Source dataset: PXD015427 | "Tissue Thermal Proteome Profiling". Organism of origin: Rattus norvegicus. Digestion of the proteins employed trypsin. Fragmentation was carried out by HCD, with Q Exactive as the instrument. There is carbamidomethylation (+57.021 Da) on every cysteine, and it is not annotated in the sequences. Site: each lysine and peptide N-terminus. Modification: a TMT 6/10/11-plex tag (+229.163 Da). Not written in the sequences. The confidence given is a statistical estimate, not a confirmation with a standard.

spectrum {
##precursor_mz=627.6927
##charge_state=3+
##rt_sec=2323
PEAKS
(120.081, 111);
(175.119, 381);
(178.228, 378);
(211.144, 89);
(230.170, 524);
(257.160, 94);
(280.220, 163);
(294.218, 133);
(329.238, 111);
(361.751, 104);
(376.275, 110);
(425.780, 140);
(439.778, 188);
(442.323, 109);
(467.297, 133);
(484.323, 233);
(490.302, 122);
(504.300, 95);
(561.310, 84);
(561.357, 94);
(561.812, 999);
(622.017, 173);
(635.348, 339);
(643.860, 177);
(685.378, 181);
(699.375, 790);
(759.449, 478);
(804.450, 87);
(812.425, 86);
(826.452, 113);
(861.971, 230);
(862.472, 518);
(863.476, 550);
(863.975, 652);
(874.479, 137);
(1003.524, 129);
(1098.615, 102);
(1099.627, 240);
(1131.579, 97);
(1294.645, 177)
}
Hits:
* KYQEDFQPLVR, probability 99%
Modifications: only the fixed ones; Calculated monoisotopic mass: 1880.0562 Da; Error: +0.0 ppm; Share of listed intensity explained: 56%; Bonds covered: 9 of 10; Protein's organism: Rattus norvegicus; Residues whose order the peaks leave open: P8-L9
Fragment ions: {"F immonium": 120.081, "y1": 175.119, "PL internal": 211.144, "tag ion": 230.170, "y2-NH3": 257.160, "b1^2": 294.218, "b3^2": 439.778, "y4-NH3": 467.297, "y4": 484.323, "b4^2": 504.300, "b5^2": 561.812, "precursor-NH3^3": 622.017, "b6^2": 635.348, "b7^2": 699.375, "y6": 759.449, "b9^2": 804.450, "y7": 874.479, "y8": 1003.524, "y9": 1131.579, "y10": 1294.645}